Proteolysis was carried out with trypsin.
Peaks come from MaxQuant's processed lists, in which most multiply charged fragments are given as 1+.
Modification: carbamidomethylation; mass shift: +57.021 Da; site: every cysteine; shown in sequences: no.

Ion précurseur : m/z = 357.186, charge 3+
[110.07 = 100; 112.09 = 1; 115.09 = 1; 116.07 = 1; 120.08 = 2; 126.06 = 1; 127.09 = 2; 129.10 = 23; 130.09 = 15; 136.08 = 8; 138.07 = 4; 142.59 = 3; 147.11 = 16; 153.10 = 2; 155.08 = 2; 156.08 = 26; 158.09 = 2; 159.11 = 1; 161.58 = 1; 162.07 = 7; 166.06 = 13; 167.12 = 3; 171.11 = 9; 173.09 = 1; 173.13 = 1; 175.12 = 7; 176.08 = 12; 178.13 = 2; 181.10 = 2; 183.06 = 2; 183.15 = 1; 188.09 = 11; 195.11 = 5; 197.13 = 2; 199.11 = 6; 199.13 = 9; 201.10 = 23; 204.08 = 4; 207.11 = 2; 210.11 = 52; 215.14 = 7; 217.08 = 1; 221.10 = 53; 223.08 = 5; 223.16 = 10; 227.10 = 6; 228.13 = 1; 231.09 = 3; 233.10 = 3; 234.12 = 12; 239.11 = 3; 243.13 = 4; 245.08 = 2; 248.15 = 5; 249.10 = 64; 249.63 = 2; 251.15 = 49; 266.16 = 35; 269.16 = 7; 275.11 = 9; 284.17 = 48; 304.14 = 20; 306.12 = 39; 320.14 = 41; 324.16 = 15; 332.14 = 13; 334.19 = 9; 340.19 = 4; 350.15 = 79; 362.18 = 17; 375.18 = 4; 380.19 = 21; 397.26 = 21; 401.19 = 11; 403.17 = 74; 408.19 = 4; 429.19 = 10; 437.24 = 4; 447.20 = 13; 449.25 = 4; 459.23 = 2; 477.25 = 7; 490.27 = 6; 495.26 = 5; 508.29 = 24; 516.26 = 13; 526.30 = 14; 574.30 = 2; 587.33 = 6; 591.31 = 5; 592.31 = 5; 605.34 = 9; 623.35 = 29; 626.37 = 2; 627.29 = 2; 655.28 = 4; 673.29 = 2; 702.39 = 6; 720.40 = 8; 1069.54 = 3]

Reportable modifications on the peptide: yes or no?
Yes, specifically cyclisation to pyroglutamate on the N-terminus.

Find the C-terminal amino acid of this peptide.
K, that is, lysine.

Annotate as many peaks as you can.
- 147.11: y1
- 284.17: y2
- 142.59: y2²⁺
- 397.26: y3
- 199.13: y3²⁺
- 526.30: y4
- 623.35: y5
- 720.40: y6
- 249.10: b2
- 350.15: b3
- 447.20: b4
- 673.29: b6
- 129.10: y1-H2O
- 130.09: y1-NH3
- 266.16: y2-H2O
- 508.29: y4-H2O
- 605.34: y5-H2O
- 702.39: y6-H2O
- 231.09: b2-H2O
- 332.14: b3-H2O
- 429.19: b4-H2O
- 655.28: b6-H2O
- 221.10: a2
- 1069.54: prec
- 167.12: internal PP-CO
- 171.11: internal TP-CO
- 181.10: internal TP-H2O
- 195.11: internal PP
- 199.11: internal TP
- 215.14: internal EL-CO
- 223.16: internal LH-CO
- 227.10: internal PE
- 239.11: internal HT
- 243.13: internal EL
- 251.15: internal LH
- 324.16: internal PPE
- 340.19: internal PEL
- 362.18: internal ELH-H2O
- 380.19: internal ELH
- 437.24: internal PPEL
- 477.25: internal PELH
- 574.30: internal PPELH
- 110.07: imm(H)

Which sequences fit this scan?
[Gln->pyro-Glu]-QHTPPELHK
Estimated confidence: very strong
Other possibilities: -

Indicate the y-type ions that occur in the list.
y1, y2, y3, y4, y5 and y6.